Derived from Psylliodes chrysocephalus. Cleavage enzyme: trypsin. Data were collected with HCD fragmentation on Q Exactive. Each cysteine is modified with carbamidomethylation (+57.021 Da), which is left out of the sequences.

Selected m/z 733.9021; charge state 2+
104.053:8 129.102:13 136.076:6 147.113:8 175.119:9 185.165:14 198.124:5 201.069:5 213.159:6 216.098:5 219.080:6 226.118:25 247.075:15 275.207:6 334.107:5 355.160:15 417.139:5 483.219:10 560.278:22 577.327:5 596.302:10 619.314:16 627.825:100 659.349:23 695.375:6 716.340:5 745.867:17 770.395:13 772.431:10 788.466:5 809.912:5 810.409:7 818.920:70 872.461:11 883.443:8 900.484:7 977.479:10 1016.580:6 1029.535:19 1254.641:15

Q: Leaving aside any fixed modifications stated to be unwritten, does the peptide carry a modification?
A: No reportable modification.

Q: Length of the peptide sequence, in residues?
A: 14 residues long.

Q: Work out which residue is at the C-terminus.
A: Lysine, symbol K.

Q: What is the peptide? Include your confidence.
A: VLPQEQIVGGNNAK (prob. 0.99)

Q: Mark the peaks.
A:
ion	m/z
y12++	627.825
int. PQ	226.118
y7	659.349
y6	560.278
y10	1029.535
y12-NH3++	619.314
y12	1254.641
int. PQE	355.160
a2	185.165
y1-H2O	129.102
int. PQEQ	483.219
y8	772.431
int. PQEQI	596.302
y1	147.113
y9	900.484
b6	695.375
b2	213.159
int. PQ-CO	198.124

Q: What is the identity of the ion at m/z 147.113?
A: The annotation at m/z 147.113 is y1, which stands for the last residue (K), charge 1+.

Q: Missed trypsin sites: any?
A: Count: 0.